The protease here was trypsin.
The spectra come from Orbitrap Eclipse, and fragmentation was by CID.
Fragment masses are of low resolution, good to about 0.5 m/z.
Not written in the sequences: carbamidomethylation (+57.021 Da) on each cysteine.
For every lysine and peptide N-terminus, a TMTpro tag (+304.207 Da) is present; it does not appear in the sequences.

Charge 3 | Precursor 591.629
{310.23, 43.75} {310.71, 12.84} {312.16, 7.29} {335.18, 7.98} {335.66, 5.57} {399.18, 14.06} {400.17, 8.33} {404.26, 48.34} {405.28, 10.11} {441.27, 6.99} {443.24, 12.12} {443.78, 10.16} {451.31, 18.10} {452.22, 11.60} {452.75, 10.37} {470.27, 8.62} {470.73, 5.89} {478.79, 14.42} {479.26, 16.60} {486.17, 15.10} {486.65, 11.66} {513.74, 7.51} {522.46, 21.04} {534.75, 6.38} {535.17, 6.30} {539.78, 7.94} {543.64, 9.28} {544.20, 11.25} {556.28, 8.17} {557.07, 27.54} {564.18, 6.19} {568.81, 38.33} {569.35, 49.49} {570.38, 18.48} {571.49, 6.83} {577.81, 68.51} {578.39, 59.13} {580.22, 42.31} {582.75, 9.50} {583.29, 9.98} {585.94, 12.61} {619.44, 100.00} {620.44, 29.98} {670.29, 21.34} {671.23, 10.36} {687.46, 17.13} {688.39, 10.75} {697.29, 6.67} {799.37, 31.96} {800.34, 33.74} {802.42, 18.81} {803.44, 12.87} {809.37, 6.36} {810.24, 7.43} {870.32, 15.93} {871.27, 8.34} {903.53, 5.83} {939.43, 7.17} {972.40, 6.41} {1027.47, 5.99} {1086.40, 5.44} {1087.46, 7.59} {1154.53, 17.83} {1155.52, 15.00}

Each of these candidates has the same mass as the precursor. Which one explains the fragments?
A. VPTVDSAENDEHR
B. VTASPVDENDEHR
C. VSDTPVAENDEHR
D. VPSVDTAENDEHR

VPSVDTAENDEHR, candidate D.

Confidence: 0.99
Peak assignments: 312.16 = y2; 335.66 = y5++; 404.26 = b1; 405.28 = b1 isotope; 441.27 = y3; 443.24 = b6-H2O++; 452.75 = b6++; 478.79 = b7-H2O++; 486.17 = y8++; 534.75 = y9-H2O++; 544.20 = y9++; 556.28 = y4; 585.94 = precursor-H2O+++; 670.29 = y5; 671.23 = y5 isotope; 687.46 = b4; 799.37 = y6; 800.34 = b12++; 802.42 = b5; 870.32 = y7; 871.27 = y7 isotope; 903.53 = b6; 1086.40 = y9